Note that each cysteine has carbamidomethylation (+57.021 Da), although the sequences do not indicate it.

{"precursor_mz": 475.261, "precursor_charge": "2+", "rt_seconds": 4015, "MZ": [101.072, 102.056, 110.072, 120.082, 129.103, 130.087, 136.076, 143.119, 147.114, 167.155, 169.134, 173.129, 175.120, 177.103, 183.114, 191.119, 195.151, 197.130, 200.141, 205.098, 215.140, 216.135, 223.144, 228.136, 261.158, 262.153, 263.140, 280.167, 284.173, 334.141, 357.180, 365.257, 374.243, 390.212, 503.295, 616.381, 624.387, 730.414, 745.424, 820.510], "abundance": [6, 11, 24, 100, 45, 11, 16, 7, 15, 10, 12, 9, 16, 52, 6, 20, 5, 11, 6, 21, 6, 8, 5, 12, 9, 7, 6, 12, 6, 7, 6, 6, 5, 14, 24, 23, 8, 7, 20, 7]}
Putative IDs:
#1 GFELIQSR - 99%
Elemental formula: C42H68N12O13; Share of listed intensity explained: 50%; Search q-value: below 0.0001; Protein: Acyl-CoA dehydrogenase (CAALFM_CR08920WA, A0A1D8PTU4); Location: 271-278; Organism: Candida albicans; Measured neutral mass: 948.507 Da
Annotation:
mz,ion
101.072,imm Q
102.056,imm E
120.082,imm F
175.120,y1
177.103,a2
205.098,b2
262.153,y2
334.141,b3
390.212,y3
503.295,y4
616.381,y5
745.424,y6

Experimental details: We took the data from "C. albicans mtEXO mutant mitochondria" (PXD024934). Sample: Candida albicans. Sample details: material: isolated mitochondria; extract: FASP trypsin digest. Enzymatic digestion was performed using trypsin. Instrument and fragmentation method: LTQ Orbitrap Elite, HCD.